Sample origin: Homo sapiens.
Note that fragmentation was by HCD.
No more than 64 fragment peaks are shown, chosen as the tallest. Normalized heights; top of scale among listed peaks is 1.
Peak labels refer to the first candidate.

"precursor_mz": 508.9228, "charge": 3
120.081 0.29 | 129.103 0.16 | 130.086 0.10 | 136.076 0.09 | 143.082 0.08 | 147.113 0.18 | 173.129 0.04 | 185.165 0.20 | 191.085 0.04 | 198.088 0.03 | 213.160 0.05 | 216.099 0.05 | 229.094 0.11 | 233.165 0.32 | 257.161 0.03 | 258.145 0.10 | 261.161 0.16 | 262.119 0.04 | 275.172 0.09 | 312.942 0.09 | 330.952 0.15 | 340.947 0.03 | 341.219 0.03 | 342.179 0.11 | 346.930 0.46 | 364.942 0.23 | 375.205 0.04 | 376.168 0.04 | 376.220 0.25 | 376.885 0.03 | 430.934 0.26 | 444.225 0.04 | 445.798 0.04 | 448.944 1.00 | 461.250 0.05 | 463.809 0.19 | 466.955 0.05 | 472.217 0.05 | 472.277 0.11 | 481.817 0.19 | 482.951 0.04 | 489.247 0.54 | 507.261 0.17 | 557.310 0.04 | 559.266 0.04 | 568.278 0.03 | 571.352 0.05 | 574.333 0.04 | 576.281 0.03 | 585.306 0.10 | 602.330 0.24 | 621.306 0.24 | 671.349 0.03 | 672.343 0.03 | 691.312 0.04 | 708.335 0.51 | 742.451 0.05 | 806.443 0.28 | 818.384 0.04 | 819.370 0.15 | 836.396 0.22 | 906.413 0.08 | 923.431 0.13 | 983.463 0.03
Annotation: 147.113 y1, 275.172 y2, 376.220 y3, 507.261 y4, 621.306 y5, 708.335 y6, 836.396 y7, 923.431 y8, 261.161 b2, 375.205 b3, 489.247 b4, 602.330 b5, 129.103 y1-H2O, 130.086 y1-NH3, 257.161 y2-H2O, 258.145 y2-NH3, 691.312 y6-NH3, 818.384 y7-H2O, 819.370 y7-NH3, 906.413 y8-NH3, 472.217 b4-NH3, 585.306 b5-NH3, 671.349 b6-H2O, 672.343 b6-NH3, 233.165 a2, 461.250 a4, 574.333 a5, 198.088 int(SQ-H2O), 216.099 int(SQ), 229.094 int(NN), 262.119 int(FN), 342.179 int(NNL), 120.081 imm F
Candidate: IFNNLSQSNMTQK
Estimated confidence: firm
Formula: C64H105N19O22S; Monoisotopic mass: 1523.7402 Da; Precursor error: +4.2 ppm; Protein match: CCR4-NOT transcription complex subunit 1 (CNOT1, A5YKK6); Residues: 1102-1114